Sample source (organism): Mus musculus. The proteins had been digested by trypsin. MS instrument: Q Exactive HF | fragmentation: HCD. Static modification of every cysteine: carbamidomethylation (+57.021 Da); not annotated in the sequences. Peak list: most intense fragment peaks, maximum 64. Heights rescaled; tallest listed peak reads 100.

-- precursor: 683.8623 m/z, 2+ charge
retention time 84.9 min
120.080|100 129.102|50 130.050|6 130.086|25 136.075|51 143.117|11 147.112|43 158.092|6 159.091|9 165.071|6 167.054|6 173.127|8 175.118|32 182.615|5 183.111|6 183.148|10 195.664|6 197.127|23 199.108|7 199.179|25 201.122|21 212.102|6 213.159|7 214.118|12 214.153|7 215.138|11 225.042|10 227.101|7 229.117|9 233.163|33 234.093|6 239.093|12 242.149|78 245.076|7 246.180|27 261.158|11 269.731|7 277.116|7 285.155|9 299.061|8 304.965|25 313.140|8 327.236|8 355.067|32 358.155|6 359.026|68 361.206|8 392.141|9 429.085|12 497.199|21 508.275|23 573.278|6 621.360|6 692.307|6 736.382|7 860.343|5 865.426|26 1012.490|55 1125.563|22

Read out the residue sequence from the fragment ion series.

The precursor at m/z 683.8623 with charge 2+ has a neutral mass of 1365.710 Da.

y ladder, read from the C-terminal end, beginning with water plus a proton (19.018):
y1 147.112: +128.094 = K
y2 246.180: +99.068 = V
y3 361.206: +115.026 = D
y4 508.275: +147.069 = F
y5 621.360: +113.085 = L/I
y6 736.382: +115.022 = D
y7 865.426: +129.044 = E
y8 1012.490: +147.064 = F
Taking the last y ion from MH+ leaves 354.23 = a gap of unknown composition

That gives [354.23 Da]FEDLFDVK; these steps do not settle the rest. Mass does not tell L from I, so L stands for either.

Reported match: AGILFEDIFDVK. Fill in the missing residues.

AGIL weighs 354.227, for the gap of 354.23.
The whole peptide comes to 1365.718 Da, against 1365.710 measured.

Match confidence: confident, 99%
Interpreted peaks: 147.112 (y1); 246.180 (y2); 361.206 (y3); 508.275 (y4); 621.360 (y5); 736.382 (y6); 865.426 (y7); 1012.490 (y8); 242.149 (b3); 129.102 (y1-H2O); 130.086 (y1-NH3); 214.153 (a3); 392.141 (internal-FED); 120.080 (immonium F)